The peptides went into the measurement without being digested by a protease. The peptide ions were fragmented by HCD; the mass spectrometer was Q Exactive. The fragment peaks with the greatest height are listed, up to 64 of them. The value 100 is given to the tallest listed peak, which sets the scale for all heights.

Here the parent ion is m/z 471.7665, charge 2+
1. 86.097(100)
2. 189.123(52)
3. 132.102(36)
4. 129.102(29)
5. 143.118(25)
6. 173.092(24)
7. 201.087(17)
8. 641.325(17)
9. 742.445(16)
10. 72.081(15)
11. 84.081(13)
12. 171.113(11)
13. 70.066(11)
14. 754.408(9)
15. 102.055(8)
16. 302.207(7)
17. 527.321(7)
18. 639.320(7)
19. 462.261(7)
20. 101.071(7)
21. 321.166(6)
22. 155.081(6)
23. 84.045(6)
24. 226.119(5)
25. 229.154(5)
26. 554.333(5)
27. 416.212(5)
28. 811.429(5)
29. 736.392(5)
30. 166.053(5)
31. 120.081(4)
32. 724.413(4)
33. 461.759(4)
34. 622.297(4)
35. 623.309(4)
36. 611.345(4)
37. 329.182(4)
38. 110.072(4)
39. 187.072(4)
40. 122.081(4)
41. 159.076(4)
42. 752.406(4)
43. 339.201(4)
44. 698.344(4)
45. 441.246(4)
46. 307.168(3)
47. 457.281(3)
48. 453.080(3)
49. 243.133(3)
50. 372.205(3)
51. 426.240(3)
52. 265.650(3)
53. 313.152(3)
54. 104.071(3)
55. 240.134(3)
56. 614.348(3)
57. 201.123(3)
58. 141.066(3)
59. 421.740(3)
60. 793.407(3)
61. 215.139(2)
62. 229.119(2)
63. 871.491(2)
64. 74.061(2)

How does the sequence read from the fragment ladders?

Precursor: m/z 471.7665; charge: 2+; neutral mass: 941.518 Da.

y ladder as read from the C-terminus, with water plus a proton (19.018) as the base:
y1 132.102: +113.084 = L/I
y2 189.123: +57.021 = G
y3 302.207: +113.084 = L/I
y5 527.321: +225.114 = a mass that would fit P + Q
y6 614.348: +87.027 = S
y7 742.445: +128.097 = K
y8 871.491: +129.046 = E
Interval from the last y ion to the full peptide (MH+): 71.03 = A

b ladder (N-terminus first), start = proton (1.007):
b2 201.087: +200.080 = a mass that would fit A + E, or C + P
b3 329.182: +128.095 = K
b4 416.212: +87.030 = S
b6 641.325: +225.113 = a mass that would fit P + Q
b7 754.408: +113.083 = L/I
b8 811.429: +57.021 = G
Difference between MH+ less water and the last b ion: 113.09 = L/I

The steps fix AEKS<225.113>LGL, where a mass stands for residues that they leave open. L = Leu or Ile.

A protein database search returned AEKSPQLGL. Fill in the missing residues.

PQ accounts for the 225.113 gap (calc. 225.111).
Its calculated mass is 941.518 Da, and the precursor gives 941.518.

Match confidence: secure
Matched peaks: imm P 70.066, imm E-H2O 84.045, imm K-NH3 84.081, imm L/I 86.097, imm Q 101.071, imm E 102.055, y1 132.102, y2-H2O 171.113, a2 173.092, y2 189.123, b2 201.087, internal PQ 226.119, y3 302.207, internal SPQ 313.152, b6++ 321.166, b3 329.182, internal PQL 339.201, b4 416.212, internal KSPQ 441.246, y5 527.321, y6 614.348, b6-H2O 623.309, b6 641.325, b7-H2O 736.392, y7 742.445, b7 754.408, b8 811.429, y8 871.491